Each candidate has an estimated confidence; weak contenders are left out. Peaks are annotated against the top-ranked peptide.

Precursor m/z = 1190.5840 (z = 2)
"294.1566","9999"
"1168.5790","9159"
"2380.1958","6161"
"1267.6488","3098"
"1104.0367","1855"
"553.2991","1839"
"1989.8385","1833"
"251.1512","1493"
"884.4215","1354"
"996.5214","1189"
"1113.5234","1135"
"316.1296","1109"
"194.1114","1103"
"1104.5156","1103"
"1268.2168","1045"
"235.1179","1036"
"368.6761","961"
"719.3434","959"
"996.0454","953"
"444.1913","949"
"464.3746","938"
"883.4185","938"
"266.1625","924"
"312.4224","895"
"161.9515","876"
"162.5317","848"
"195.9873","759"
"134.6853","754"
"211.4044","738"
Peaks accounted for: 553.2991 y5; 883.4185 y8; 1168.5790 y11; 1267.6488 y12; 294.1566 b2; 884.4215 b7; 1113.5234 b10; 1104.0367 y21-NH3^2; 719.3434 b6-H2O; 266.1625 a2; 235.1179 int. HP; 444.1913 int. PMSQ
Candidate sequences: {"[Carbamyl]-LHPMSQFSAAVTALNSESTFAK": "40%"}
Measured neutral mass: 2379.153 Da

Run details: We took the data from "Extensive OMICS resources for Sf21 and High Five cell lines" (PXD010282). The study covers Spodoptera frugiperda and Trichoplusia ni. Recorded for this sample: strain: High Five; material: cells; extract: tryptic peptides, high pH reversed-phase prefractionated; method: MaxQuant Andromeda peak list, HCD FTMS. Protease used: trypsin. Multiply charged fragments may be listed at their singly charged m/z, since the data were charge-deconvoluted.